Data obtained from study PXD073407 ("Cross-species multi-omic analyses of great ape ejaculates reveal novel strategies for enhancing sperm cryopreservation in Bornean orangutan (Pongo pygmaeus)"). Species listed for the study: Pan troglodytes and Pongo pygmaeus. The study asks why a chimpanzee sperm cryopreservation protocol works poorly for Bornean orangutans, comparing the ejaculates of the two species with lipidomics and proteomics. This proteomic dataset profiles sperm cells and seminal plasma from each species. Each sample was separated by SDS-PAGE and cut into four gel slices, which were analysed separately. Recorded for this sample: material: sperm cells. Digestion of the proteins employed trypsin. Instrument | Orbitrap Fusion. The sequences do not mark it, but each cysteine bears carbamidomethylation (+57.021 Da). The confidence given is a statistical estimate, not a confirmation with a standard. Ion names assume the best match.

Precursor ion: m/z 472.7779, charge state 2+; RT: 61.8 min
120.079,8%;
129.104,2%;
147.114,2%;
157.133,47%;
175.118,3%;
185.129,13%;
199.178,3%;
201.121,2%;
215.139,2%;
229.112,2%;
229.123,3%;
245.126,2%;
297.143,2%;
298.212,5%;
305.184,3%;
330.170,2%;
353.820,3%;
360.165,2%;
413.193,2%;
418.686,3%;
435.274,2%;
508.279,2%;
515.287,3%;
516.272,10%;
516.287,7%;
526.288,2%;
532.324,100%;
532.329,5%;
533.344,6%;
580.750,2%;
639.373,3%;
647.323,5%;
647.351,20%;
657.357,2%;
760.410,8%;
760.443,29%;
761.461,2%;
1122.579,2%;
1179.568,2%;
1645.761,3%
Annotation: 175.12 -> y1 | 435.27 -> y3 | 532.32 -> y4 | 647.35 -> y5 | 760.44 -> y6 | 185.13 -> b2 | 298.21 -> b3 | 657.36 -> b6 | 157.13 -> a2 | 120.08 -> immonium F
Best hit: ALLDPFLR, almost certain, 99%
Modified residues: none
Molecular formula: C45H73N11O11
Explained intensity: 71%
Bond coverage: 6 of 7
Protein match: Coiled-coil domain containing 188 (CCDC188, H2REN4)
Residues: 386-393
Species: Pan troglodytes
Order taken from the database: A1-L2